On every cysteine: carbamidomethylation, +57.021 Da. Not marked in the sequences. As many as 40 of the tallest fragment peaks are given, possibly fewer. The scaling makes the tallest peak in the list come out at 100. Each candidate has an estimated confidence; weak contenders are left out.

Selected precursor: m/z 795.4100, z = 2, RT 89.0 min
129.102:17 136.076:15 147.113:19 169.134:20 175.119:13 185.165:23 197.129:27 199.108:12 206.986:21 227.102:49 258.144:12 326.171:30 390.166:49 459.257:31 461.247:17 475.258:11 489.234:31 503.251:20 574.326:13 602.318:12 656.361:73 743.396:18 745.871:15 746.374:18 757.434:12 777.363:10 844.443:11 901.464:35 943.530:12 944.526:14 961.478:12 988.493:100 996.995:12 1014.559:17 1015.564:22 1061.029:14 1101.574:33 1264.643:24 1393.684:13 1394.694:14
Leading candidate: VPEYISGTSPPSVEK - very strong, 99%
Monoisotopic mass: 1588.7985 Da | Precursor mass error: +4.4 ppm | Source protein: Mucin-16 (MUC16, Q8WXI7) | Protein positions: 6493-6507 | Measured neutral mass: 1588.805 Da | Order not shown by the fragments: P10-E14
Ions assigned:
  147.11 y1 +K
  656.36 y6
  743.40 y7 +S
  844.44 y8 +T
  901.46 y9 +G
  988.49 y10 +S
  1101.57 y11 +I
  1264.64 y12 +Y
  1393.68 y13 +E
  745.87 y14^2 +P
  197.13 b2 +VP
  326.17 b3 +E
  489.23 b4 +Y
  602.32 b5 +I
  746.37 b7 +SG
  129.10 y1-H2O
  258.14 y2-H2O
  169.13 a2
  574.33 a5
  199.11 int. PE-CO
  227.10 int. PE
  390.17 int. PEY
  503.25 int. PEYI
  136.08 imm Y
  1394.69 y13 iso1

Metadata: Sample species: Homo sapiens. The sample: strain: OVISE; material: cultured cells; genotype: ARID1A mutant with tet-inducible wild-type ARID1A; treatment: doxycycline (ARID1A induction); dose: 1 µg/ml; time: 96 h; medium: RPMI 1640 with 10% fetal calf serum. Proteolysis: trypsin. Note that fragmentation was by HCD.